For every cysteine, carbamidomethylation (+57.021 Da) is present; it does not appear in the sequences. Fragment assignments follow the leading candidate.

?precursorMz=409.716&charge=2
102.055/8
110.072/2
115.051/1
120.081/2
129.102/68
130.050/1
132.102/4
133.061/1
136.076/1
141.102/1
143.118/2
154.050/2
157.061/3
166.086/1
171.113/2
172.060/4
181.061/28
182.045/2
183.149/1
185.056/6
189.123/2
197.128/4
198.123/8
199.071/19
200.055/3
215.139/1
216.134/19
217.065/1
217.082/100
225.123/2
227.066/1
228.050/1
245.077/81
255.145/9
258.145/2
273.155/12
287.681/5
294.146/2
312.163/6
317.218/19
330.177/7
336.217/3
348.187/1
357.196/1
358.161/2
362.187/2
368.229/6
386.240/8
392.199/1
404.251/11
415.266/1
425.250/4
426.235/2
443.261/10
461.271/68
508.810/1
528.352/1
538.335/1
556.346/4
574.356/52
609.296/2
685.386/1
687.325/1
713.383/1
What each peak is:
y1: 132.10
y2: 189.12
y3: 317.22
y4: 404.25
y5: 461.27
y6: 574.36
y6 2+: 287.68
b2: 245.08
b3: 358.16
b7: 687.33
y2-H2O: 171.11
y4-H2O: 386.24
y5-H2O: 443.26
y6-H2O: 556.35
y7-H2O: 685.39
b2-H2O: 227.07
a2: 217.08
int SK-H2O: 198.12
int SK: 216.13
int GSK-H2O: 255.15
int LGS: 258.15
int GSK: 273.16
int GSKG: 330.18
immonium E: 102.06
Proposed peptide: DELGSKGL (firm, 99%)
Mods: none | Molecular formula: C34H59N9O14 | Share of listed intensity explained: 69% | Bonds covered: 6 of 7 | Protein's organism: Homo sapiens | Neutral mass: 817.417 Da | Order not shown by the fragments: D1-E2

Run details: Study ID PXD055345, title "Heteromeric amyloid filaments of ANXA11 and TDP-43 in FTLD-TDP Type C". The origin of the sample is Homo sapiens. Experimental condition: material: prefrontal cortex, sarkosyl-insoluble filament extract; clinical group: FTLD-TDP type C; extract: sarkosyl-insoluble, chymotrypsin digest; fraction: 1. The sample was digested using chymotrypsin. The fragmentation method was HCD, and the measurements were made on Q Exactive Plus.